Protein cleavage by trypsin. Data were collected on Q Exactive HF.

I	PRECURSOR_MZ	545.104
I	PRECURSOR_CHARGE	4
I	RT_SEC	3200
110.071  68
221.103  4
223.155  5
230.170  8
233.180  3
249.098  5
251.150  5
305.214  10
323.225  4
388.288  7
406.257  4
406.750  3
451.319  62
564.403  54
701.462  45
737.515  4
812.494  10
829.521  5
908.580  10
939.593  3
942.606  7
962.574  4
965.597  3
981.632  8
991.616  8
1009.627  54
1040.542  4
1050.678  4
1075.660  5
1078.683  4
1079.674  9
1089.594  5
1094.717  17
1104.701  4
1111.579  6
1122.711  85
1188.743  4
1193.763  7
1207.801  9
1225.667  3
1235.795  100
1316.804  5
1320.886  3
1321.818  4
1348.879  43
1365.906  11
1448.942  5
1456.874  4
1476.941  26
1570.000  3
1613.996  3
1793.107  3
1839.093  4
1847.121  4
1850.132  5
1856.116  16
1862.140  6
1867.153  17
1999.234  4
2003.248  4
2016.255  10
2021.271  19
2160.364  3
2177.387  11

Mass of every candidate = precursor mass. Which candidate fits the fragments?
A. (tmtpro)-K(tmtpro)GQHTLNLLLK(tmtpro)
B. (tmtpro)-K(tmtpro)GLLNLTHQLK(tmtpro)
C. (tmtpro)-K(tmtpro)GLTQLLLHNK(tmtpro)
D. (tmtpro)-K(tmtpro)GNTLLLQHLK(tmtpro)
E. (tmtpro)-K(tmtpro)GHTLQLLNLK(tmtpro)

D, (tmtpro)-K(tmtpro)GNTLLLQHLK(tmtpro). Totals of matched b and y ions: 4 for A, 6 for B, 2 for C, 13 for D and 4 for E.

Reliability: near certain, 99%
What each peak is: 1235.795 -> b6+ | 1122.711 -> b5+ | 110.071 -> H immonium | 451.319 -> y1+ | 1009.627 -> b4+ | 564.403 -> y2+ | 701.462 -> y3+ | 1348.879 -> b7+ | 1476.941 -> b8+ | 1094.717 -> a5+ | 2177.387 -> parent+ | 908.580 -> b3+ | 305.214 -> tag ion | 812.494 -> y4-NH3+ | 1207.801 -> a6+ | 981.632 -> a4+ | 991.616 -> b4-H2O+ | 942.606 -> y5+ | 251.150 -> internal HL | 829.521 -> y4+ | 223.155 -> internal HL-CO | 1448.942 -> a8+ | 1104.701 -> b5-H2O+ | 737.515 -> b1+ | 406.750 -> y4-NH3++ | 1320.886 -> a7+ | 1613.996 -> b9+